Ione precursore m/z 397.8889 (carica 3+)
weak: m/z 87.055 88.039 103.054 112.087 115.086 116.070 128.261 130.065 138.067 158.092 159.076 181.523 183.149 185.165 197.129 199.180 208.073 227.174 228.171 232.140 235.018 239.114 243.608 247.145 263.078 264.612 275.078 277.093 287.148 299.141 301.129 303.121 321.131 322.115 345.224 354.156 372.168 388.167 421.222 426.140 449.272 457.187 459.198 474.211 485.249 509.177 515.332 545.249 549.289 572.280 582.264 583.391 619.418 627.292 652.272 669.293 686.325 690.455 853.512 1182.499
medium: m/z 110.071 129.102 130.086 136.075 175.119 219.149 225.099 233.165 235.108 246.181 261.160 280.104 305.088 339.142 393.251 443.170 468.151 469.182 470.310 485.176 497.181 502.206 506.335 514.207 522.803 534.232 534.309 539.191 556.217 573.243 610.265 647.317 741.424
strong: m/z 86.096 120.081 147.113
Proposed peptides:
1. NSHYALLFVK [0.99]
Modified residues: none
Calculated monoisotopic mass: 1190.6448 Da
Error: +0.1 ppm
Share of listed intensity explained: 63%
Protein: PGAP1 family protein (TGME49_205040, S8GDV6)
Residues: 185-194
Taxon: Toxoplasma gondii
Precursor neutral mass: 1190.645 Da
Order not fixed by the main ion series: N1-H3
Marked peaks: 86.096 imm. L/I | 87.055 a1 | 110.071 imm. H | 120.081 imm. F | 129.102 y1-H2O | 130.086 y1-NH3 | 136.075 imm. Y | 147.113 y1 | 197.129 y3++ | 199.180 LL-CO internal | 219.149 FV-CO internal | 225.099 SH internal | 227.174 LL internal | 228.171 y2-H2O | 233.165 LF-CO internal | 235.108 YA internal | 246.181 y2 | 247.145 FV internal | 261.160 LF internal | 301.129 HY internal | 321.131 b3-H2O | 322.115 b3-NH3 | 339.142 b3 | 372.168 HYA internal | 393.251 y3 | 459.198 SHYA internal | 474.211 a4 | 485.176 b4-NH3 | 485.249 HYAL internal | 502.206 b4 | 506.335 y4 | 545.249 a5 | 556.217 b5-NH3 | 573.243 b5 | 619.418 y5 | 669.293 b6-NH3 | 686.325 b6 | 690.455 y6 | 853.512 y7

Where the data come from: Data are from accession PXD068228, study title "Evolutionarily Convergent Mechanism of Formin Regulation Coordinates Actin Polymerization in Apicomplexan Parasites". The sample analysed here came from Toxoplasma gondii ME49. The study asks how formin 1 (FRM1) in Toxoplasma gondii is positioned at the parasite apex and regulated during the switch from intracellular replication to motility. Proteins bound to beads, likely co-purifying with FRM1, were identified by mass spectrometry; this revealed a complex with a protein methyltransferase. Sample conditions: strain: ME49; extract: in-gel tryptic digest. The protease used was trypsin. Data acquired on Orbitrap Eclipse.